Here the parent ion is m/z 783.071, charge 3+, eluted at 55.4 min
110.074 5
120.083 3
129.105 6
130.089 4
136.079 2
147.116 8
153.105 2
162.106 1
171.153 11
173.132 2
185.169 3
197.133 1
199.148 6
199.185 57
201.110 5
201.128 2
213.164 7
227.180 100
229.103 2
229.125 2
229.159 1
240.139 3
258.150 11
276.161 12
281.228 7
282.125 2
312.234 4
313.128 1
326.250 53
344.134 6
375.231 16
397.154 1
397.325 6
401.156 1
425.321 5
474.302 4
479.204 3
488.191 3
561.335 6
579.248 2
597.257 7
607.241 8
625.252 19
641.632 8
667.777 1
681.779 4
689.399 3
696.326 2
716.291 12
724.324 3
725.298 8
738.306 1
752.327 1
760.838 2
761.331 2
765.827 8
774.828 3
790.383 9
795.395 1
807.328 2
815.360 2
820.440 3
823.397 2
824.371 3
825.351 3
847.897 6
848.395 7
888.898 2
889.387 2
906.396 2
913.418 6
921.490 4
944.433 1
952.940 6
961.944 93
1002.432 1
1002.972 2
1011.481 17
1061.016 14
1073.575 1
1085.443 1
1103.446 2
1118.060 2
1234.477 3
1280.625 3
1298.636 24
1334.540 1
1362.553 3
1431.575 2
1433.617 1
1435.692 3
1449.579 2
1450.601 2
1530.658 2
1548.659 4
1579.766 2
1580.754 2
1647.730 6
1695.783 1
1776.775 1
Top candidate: LLVVPMDGSHWFTM(ox)RSVVEK [90%]
Monoisotopic mass: 2346.1864 Da
Bond coverage: 8 of 19
Protein: UDP-glucuronosyltransferase 1A9 (UGT1A9, O60656)
Order taken from the database: G8-S9, W11-K20
Fragment matches: 110.074 -> imm(H), 120.083 -> imm(F), 130.089 -> y(1)-17, 227.180 -> b(2), 790.383 -> y(13)^2+, 847.897 -> y(14)^2+, 848.395 -> y(14)^2+ isotope, 913.418 -> y(15)^2+, 952.940 -> y(16)-18^2+, 961.944 -> y(16)^2+, 1002.972 -> y(17)-17^2+, 1011.481 -> y(17)^2+, 1061.016 -> y(18)^2+, 1280.625 -> y(10)-18, 1298.636 -> y(10), 1435.692 -> y(11), 1579.766 -> y(13)

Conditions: The sample derives from Homo sapiens. Protease for the digest: trypsin. MS/MS fragmentation: HCD.